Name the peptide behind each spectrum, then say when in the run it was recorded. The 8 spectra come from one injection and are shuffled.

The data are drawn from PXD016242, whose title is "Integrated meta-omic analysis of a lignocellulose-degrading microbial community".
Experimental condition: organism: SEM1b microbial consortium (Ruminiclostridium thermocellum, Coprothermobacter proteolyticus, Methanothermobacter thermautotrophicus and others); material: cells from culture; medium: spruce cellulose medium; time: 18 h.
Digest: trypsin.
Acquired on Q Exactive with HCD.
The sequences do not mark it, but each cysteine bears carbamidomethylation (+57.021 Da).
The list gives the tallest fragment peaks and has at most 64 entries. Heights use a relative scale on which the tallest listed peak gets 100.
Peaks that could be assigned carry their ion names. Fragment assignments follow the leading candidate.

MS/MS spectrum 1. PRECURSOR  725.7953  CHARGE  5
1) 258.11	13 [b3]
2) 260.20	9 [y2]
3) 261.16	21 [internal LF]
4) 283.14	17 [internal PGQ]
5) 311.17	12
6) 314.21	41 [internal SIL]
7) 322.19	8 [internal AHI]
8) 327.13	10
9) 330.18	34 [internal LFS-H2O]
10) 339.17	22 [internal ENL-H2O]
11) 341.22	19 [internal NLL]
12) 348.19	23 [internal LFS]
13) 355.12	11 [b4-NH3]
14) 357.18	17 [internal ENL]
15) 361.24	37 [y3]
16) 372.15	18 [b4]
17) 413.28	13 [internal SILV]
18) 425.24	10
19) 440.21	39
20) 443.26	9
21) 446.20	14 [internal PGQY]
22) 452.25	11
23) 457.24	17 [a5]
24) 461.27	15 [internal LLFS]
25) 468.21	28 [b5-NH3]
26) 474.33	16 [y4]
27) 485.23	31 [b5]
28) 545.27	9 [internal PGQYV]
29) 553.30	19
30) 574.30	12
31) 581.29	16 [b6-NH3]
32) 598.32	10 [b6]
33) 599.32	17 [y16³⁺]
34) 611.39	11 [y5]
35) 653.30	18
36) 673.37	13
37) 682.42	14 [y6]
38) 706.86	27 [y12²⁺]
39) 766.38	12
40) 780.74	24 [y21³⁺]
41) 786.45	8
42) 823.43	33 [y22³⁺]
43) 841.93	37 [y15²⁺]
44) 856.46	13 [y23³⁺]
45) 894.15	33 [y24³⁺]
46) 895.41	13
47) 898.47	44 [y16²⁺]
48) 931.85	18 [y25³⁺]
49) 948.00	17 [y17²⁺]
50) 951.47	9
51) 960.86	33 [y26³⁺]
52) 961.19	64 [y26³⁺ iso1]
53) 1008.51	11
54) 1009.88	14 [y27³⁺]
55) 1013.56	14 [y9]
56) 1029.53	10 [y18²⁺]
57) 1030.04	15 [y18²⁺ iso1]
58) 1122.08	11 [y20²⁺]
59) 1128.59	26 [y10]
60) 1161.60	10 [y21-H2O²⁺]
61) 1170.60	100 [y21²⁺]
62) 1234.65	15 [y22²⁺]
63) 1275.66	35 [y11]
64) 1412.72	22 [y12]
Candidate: GAENLLFSILVKPGQYVLGNVHFDTTEAHITLK (99%)
tR = 50.2 min

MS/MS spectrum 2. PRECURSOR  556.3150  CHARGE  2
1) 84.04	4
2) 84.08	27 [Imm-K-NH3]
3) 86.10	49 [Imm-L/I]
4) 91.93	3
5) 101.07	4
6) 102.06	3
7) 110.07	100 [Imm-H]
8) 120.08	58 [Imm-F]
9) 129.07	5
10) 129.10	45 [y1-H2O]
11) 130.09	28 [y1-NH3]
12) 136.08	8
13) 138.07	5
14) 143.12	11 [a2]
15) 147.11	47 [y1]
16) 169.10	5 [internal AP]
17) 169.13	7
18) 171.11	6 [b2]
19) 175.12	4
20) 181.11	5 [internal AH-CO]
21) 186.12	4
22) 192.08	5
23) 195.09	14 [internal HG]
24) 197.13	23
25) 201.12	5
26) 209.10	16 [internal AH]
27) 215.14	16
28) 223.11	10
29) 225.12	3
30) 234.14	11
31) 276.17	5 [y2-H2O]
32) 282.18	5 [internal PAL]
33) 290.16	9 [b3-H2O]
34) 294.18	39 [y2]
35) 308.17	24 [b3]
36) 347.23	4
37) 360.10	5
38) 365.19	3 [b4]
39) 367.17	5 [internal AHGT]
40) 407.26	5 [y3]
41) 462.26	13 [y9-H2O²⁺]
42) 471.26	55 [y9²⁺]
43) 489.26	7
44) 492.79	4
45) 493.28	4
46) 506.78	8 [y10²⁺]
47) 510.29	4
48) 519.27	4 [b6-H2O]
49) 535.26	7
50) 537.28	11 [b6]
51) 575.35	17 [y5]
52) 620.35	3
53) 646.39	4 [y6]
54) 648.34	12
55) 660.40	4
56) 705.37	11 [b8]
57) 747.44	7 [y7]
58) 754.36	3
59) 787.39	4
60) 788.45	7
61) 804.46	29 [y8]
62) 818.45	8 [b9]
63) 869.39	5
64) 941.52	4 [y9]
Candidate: VAHGTAPALFK (99%)
tR = 13.2 min

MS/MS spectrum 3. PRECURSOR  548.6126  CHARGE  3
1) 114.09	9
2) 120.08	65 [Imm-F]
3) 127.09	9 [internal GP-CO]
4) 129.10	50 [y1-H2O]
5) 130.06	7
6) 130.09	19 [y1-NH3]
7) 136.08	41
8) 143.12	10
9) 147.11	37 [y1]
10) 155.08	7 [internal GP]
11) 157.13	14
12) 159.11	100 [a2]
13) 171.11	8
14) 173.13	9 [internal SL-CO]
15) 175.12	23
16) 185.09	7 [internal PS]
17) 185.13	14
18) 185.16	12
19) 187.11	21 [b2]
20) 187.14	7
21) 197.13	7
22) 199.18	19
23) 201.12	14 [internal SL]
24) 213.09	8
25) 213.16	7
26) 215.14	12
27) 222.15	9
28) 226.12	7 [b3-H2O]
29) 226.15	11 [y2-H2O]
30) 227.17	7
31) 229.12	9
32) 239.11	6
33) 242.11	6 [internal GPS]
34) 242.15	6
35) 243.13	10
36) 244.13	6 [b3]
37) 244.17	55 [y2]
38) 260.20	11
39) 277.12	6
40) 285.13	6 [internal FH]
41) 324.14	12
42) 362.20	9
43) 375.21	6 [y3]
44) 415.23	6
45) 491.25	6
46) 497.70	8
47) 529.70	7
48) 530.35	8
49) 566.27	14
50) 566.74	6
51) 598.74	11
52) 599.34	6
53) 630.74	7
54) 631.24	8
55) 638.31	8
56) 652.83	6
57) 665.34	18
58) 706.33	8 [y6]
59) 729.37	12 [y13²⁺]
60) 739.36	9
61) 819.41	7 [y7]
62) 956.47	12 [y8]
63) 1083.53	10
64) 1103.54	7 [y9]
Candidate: SVGPSLFHLMEAMPK (99%)
tR = 34.4 min

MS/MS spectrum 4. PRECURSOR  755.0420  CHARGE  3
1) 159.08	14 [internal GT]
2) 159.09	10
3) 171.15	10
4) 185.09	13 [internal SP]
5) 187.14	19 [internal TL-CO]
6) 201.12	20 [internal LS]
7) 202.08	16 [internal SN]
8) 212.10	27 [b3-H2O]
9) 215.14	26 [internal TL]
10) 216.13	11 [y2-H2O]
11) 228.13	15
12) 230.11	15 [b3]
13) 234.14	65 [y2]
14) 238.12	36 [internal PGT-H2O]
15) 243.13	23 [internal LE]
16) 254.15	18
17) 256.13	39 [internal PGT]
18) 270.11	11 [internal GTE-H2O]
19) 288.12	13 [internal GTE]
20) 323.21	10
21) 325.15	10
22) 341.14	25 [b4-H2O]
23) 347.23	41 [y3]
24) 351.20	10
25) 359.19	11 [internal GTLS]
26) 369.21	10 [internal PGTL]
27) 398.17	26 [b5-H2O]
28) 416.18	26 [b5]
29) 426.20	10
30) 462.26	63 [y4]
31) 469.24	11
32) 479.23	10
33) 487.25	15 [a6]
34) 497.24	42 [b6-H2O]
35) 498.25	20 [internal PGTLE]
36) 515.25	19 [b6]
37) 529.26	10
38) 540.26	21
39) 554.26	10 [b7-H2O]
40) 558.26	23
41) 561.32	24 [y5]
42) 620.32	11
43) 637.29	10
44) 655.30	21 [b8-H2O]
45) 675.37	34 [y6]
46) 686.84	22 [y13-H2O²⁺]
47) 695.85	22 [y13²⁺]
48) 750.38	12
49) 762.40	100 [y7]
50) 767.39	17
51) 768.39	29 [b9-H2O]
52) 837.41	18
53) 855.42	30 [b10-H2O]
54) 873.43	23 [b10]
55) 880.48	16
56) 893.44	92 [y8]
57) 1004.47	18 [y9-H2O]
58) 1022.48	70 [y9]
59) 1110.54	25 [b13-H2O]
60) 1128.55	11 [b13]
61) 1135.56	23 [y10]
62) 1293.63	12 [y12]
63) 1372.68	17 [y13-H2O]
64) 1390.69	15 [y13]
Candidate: AGTEGVGTLSPGTLEMSNVDLSK (99%)
tR = 30.8 min

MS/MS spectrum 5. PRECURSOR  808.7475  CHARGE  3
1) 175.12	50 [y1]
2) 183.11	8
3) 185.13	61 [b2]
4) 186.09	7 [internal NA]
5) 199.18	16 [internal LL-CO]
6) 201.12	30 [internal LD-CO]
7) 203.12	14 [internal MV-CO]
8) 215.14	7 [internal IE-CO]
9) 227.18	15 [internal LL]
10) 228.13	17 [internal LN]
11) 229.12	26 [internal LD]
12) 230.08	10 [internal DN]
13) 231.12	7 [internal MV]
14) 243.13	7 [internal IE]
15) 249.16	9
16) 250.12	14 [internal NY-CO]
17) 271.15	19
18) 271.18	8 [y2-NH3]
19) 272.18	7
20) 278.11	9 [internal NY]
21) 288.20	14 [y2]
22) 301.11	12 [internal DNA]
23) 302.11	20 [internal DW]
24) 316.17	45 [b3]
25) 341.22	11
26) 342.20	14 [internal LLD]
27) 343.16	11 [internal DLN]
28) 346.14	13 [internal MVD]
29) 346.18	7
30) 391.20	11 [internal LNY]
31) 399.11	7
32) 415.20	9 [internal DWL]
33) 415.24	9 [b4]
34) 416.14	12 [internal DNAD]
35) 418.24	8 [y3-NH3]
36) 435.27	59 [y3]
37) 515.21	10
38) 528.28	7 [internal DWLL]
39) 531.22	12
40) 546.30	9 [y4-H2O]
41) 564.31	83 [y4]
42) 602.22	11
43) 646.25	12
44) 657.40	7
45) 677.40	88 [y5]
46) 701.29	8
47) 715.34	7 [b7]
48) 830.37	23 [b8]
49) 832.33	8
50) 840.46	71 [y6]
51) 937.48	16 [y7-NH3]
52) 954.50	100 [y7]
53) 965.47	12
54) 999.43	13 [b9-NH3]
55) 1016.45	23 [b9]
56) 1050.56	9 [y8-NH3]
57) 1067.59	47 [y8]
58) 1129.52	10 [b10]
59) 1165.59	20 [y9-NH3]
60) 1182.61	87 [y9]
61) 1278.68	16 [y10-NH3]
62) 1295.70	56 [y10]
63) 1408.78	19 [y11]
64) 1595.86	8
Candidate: AIMVDNADWLLDLNYIEFLR (99%)
tR = 70.3 min

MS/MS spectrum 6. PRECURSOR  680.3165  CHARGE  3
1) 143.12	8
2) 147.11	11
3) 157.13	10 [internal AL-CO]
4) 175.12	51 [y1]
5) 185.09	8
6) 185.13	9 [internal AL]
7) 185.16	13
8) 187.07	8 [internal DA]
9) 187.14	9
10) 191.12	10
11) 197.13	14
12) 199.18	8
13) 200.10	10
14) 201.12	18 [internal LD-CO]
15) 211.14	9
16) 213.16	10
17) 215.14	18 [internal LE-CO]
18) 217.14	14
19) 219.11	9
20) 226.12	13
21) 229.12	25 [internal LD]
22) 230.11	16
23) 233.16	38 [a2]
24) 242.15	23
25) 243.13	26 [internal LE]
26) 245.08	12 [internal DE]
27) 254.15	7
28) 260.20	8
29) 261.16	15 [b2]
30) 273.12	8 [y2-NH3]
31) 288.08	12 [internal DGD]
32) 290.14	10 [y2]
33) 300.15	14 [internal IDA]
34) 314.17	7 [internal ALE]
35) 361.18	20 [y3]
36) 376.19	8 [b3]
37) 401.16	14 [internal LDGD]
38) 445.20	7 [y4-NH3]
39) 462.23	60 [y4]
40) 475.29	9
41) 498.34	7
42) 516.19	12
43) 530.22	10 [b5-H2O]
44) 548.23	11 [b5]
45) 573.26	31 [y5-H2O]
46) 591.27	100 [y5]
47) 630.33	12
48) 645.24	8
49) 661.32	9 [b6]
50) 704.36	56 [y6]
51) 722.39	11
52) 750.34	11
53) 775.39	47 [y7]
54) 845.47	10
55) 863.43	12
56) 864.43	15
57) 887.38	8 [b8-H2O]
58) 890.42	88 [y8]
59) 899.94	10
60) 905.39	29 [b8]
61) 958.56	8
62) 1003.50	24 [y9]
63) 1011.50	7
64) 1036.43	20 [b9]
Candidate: FLDGDLDEMIDALETADR (99%)
tR = 62.9 min

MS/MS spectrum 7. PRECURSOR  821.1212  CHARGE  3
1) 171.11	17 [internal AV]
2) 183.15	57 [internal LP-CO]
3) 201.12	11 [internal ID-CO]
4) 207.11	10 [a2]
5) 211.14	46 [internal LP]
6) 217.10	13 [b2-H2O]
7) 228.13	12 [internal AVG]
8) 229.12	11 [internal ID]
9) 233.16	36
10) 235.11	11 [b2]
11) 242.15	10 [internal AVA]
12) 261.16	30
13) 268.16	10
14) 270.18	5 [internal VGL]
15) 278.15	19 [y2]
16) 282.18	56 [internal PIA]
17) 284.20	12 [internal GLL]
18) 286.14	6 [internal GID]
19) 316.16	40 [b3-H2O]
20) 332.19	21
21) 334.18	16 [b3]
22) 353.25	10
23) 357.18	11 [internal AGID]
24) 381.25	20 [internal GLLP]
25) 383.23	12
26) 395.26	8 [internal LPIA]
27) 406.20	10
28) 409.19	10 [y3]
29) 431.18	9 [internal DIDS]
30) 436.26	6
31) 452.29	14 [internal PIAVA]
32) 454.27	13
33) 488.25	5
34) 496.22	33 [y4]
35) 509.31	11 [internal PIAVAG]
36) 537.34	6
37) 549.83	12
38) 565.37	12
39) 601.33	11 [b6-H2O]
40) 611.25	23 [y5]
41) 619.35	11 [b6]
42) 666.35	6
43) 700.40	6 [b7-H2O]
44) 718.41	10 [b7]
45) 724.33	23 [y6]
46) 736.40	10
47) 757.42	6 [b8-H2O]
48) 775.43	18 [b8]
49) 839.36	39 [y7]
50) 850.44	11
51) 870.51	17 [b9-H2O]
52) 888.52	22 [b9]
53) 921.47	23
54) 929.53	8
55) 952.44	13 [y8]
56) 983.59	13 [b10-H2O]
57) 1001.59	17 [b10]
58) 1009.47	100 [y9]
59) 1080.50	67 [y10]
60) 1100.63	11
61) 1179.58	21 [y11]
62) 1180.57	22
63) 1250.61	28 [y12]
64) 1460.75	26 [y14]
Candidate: FSVLTAVGLLPIAVAGIDIDSMMK (99%)
tR = 77.3 min

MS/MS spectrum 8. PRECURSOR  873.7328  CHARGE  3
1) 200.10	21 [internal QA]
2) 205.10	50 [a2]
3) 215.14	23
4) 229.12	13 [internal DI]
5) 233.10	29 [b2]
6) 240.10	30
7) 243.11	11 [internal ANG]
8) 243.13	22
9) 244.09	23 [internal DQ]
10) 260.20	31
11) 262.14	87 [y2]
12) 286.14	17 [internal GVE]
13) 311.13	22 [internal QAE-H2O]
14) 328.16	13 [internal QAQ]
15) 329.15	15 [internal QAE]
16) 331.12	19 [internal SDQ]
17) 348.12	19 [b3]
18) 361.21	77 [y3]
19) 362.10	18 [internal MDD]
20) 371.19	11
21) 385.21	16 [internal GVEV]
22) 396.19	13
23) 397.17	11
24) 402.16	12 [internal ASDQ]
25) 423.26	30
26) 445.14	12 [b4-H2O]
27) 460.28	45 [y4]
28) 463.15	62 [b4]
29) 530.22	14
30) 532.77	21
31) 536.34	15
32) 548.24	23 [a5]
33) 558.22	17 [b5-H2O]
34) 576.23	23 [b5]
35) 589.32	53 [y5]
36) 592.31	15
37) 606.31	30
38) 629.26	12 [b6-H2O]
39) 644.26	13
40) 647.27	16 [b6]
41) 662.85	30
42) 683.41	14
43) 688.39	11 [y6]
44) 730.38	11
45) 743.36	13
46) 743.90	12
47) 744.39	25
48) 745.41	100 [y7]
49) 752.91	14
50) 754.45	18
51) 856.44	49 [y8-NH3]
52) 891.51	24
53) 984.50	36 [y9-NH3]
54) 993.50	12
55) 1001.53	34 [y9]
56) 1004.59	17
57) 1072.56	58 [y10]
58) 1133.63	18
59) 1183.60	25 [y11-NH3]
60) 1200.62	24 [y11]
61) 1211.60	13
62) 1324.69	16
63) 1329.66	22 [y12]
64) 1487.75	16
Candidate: TMDDIANGASDQAEQAQQGVEVVDK (99%)
tR = 20.9 min